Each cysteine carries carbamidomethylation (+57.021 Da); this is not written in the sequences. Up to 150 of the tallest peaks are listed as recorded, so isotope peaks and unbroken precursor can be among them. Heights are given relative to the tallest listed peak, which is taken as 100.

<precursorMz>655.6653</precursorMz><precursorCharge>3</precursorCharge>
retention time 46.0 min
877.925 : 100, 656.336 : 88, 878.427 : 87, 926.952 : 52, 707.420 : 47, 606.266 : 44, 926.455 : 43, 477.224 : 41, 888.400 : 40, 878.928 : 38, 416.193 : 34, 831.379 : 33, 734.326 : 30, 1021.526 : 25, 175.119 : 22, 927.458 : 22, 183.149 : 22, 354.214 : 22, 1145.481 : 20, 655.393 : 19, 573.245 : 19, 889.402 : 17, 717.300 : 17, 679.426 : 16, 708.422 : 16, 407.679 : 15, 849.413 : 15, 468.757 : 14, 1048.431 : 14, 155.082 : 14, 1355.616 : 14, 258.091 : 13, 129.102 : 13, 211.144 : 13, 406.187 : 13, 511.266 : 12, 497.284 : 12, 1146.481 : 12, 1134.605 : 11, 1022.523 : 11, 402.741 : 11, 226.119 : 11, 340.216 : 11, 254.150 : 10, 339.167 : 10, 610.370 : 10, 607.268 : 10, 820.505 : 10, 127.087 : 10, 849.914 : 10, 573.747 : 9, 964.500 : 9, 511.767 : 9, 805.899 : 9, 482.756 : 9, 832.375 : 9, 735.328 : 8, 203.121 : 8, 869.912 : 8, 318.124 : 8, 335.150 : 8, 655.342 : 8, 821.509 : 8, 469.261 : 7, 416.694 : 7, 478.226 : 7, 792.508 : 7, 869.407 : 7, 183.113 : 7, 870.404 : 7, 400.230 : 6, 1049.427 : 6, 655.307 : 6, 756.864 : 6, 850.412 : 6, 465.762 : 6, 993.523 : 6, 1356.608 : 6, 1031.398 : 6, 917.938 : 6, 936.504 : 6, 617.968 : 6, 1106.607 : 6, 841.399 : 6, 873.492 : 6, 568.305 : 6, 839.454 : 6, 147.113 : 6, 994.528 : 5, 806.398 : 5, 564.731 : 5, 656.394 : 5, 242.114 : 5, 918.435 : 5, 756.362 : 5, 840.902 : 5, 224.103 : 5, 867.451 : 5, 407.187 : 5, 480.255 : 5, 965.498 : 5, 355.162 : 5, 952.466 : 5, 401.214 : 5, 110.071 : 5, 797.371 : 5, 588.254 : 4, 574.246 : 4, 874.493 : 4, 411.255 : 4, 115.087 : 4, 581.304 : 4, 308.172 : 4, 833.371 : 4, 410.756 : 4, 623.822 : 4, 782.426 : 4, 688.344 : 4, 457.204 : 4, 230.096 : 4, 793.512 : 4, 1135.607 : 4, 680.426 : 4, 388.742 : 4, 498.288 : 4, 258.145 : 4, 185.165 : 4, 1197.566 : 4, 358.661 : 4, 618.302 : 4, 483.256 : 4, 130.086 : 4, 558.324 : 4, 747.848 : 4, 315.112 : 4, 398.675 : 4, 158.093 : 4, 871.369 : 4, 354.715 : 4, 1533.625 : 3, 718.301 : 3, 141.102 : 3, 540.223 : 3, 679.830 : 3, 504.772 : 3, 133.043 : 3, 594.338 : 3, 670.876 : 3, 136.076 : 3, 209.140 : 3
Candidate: LPGSVRPLPCGPQEAACR [0.99]
Modified residues: only the fixed ones; Precursor mass error: +1.0 ppm; Intensity explained: 73%; From protein: Basement membrane-specific heparan sulfate proteoglycan core protein (HSPG2, P98160); Position in protein: 276-293; Taxon: Homo sapiens; Neutral mass: 1963.974 Da; Residues whose order the peaks leave open: none
Assigned peaks:
- y1, 175.119
- y2, 335.150
- y3, 406.187
- y4, 477.224
- y5, 606.266
- y6, 734.326
- y7, 831.379
- y7^2, 416.193
- y8, 888.400
- y9, 1048.431
- y10, 1145.481
- y10^2, 573.245
- y12, 1355.616
- y13^2, 756.362
- y14^2, 805.899
- y15^2, 849.413
- y16^2, 877.925
- y17^2, 926.455
- y17^3, 617.968
- b2, 211.144
- b6, 610.370
- b7, 707.420
- b7^2, 354.214
- b8, 820.505
- b8^2, 410.756
- b11, 1134.605
- y1-17, 158.093
- y2-17, 318.124
- y5-18, 588.254
- y6-17, 717.300
- y6-18^2, 358.661
- y7-17^2, 407.679
- y8-17, 871.369
- y9-17, 1031.398
- y10-17^2, 564.731
- y13-17^2, 747.848
- y15-17^2, 840.902
- y16-17^2, 869.407
- y17-17^2, 917.938
- a2, 183.149
- a7, 679.426
- a8, 792.508
- internal PG-28, 127.087
- internal PG, 155.082
- internal PGS-18, 224.103
- internal PQ, 226.119
- internal PC-28, 230.096
- internal PGS, 242.114
- internal PC, 258.091
- internal PCG, 315.112
- internal PQE, 355.162
- internal GSVR, 400.230
- internal PGSVR, 497.284
- internal PCGPQ, 540.223
- internal PGSVRP, 594.338
- imm C(cam), 133.043
- b7^2 13C, 354.715
- y3 13C, 407.187
- b8^2 13C, 411.255
- y7^2 13C, 416.694
- y4 13C, 478.226
- internal PGSVR 13C, 498.288
- y10^2 13C, 573.747
- y10^2 13C2, 574.246
- y5 13C, 607.268
- y17^3 13C, 618.302
- a7 13C, 680.426
- b7 13C, 708.422
- y6-17 13C, 718.301
- y6 13C, 735.328
- y13^2 13C, 756.864
- a8 13C, 793.512
- y14^2 13C, 806.398
- b8 13C, 821.509
- y7 13C, 832.375
- y15-17^2 13C, 841.399
- y15^2 13C, 849.914
- y15^2 13C2, 850.412
- y16-17^2 13C, 869.912
- y16^2 13C, 878.427
- y16^2 13C2, 878.928
- y8 13C, 889.402
- y17-17^2 13C, 918.435
- y17^2 13C, 926.952
- y17^2 13C2, 927.458
- y9 13C, 1049.427
- b11 13C, 1135.607
- y10 13C, 1146.481
- y12 13C, 1356.608

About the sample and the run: This sample is of Homo sapiens origin. The technique used to fragment the peptides was HCD.